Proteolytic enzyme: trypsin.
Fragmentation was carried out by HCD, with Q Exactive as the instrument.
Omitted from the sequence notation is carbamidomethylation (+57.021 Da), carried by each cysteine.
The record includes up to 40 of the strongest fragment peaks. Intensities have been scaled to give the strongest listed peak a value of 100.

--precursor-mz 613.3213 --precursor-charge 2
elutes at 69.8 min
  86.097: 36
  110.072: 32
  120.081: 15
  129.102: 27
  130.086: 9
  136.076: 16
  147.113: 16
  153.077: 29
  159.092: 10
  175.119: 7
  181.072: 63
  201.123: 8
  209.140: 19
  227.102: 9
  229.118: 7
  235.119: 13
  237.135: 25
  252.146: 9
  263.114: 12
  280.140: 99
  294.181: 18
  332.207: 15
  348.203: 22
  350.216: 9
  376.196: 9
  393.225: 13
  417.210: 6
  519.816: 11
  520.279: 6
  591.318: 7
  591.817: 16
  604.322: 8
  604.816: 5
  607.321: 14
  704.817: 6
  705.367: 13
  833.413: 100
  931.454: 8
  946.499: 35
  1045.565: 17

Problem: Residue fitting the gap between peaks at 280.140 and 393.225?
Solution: It works out to 113.085, which fits leucine or isoleucine (L/I) (residue mass 113.084).

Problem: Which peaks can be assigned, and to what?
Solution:
| m/z | ion |
|---|---|
| 86.10 | immonium L/I |
| 110.07 | immonium H |
| 136.08 | immonium Y |
| 153.08 | a1 |
| 175.12 | y1 |
| 181.07 | b1 |
| 227.10 | internal PE |
| 252.15 | a2 |
| 280.14 | b2 |
| 393.23 | b3 |
| 417.21 | y7^2+ |
| 607.32 | y5 |
| 833.41 | y7 |
| 946.50 | y8 |
| 1045.57 | y9 |

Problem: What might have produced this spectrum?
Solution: (carb)-HVLPEAYTPR [0.85]